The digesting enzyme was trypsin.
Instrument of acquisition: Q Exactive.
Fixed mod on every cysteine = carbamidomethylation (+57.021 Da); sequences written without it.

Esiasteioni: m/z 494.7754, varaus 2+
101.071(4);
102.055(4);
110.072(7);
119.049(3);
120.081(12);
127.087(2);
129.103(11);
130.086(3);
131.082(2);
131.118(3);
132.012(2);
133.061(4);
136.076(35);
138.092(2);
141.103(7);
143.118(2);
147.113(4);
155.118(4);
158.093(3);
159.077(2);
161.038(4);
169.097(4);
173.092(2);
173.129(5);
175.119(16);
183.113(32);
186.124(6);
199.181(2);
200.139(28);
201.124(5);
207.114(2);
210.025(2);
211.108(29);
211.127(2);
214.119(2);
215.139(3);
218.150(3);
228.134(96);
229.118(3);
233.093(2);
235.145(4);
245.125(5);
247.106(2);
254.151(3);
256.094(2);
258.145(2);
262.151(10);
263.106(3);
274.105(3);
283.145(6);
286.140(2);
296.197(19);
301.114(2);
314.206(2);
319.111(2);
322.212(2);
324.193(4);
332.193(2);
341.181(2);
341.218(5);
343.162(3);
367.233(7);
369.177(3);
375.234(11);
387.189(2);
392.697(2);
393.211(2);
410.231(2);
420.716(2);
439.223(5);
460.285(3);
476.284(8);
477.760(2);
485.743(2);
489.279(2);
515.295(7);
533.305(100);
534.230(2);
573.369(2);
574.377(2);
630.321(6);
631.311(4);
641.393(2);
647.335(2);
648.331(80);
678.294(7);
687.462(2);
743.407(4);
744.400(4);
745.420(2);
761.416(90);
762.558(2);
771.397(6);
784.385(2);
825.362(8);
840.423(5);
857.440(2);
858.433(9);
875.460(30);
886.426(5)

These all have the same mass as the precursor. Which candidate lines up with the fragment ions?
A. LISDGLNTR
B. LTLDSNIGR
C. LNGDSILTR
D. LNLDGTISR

D, namely LNLDGTISR. Totals of matched b and y ions: 3 for A, 3 for B, 4 for C and 10 for D.

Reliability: confident
Peaks accounted for:
mz,ion
175.119,y1
262.151,y2
375.234,y3
476.284,y4
533.305,y5
648.331,y6
761.416,y7
875.460,y8
228.134,b2
341.218,b3
158.093,y1-NH3
245.125,y2-NH3
515.295,y5-H2O
630.321,y6-H2O
631.311,y6-NH3
743.407,y7-H2O
857.440,y8-H2O
858.433,y8-NH3
211.108,b2-NH3
324.193,b3-NH3
439.223,b4-NH3
200.139,a2
131.082,internal GT-CO
159.077,internal GT
173.129,internal IS-CO
183.113,internal IS-H2O
201.124,internal IS
215.139,internal TI
229.118,internal LD
256.094,internal DGT-H2O
274.105,internal DGT
286.140,internal LDG
343.162,internal NLD
387.189,internal LDGT